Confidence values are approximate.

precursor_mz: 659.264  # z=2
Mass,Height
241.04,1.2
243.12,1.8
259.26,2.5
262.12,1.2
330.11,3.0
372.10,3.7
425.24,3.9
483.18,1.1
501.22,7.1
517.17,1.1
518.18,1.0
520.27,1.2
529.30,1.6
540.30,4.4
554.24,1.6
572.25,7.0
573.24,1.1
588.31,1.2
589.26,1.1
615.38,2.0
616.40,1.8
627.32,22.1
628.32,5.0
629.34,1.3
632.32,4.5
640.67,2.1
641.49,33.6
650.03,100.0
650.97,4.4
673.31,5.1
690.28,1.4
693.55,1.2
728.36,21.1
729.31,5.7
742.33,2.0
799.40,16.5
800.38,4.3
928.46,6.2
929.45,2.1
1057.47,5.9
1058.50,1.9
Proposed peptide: QMEEATSDYDK isolated at M+1
Match probability: 50%
Runners-up: Q[Deamidated]MEEATSDYDK (35%); other (15%)
Measured neutral mass: 1316.513 Da (M+1 peak)
Marked peaks, taking the likeliest candidate:
243.12 → b2-NH3
372.10 → b3-NH3
425.24 → y3
501.22 → b4-NH3
540.30 → y4
572.25 → b5-NH3
573.24 → b5-NH3 isotope
627.32 → y5
628.32 → y5 isotope
650.03 → p-H2O^2+
673.31 → b6-NH3
690.28 → b6
728.36 → y6
729.31 → y6 isotope
799.40 → y7
800.38 → y7 isotope
928.46 → y8
929.45 → y8 isotope
1057.47 → y9
1058.50 → y9 isotope

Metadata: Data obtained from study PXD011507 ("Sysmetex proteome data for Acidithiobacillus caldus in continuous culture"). Sample origin: Acidithiobacillus caldus. The sample: strain: DSM 8584; genome: GCF_000175575.2; setting: axenic continuous culture, 38 °C; medium: Mackintosh basal salt medium with 5 mM potassium tetrathionate, pH 2.0. The digestion used trypsin. Recorded with CID fragmentation (instrument: LTQ Orbitrap Elite). MS2 resolution: low (0.5 m/z tolerance).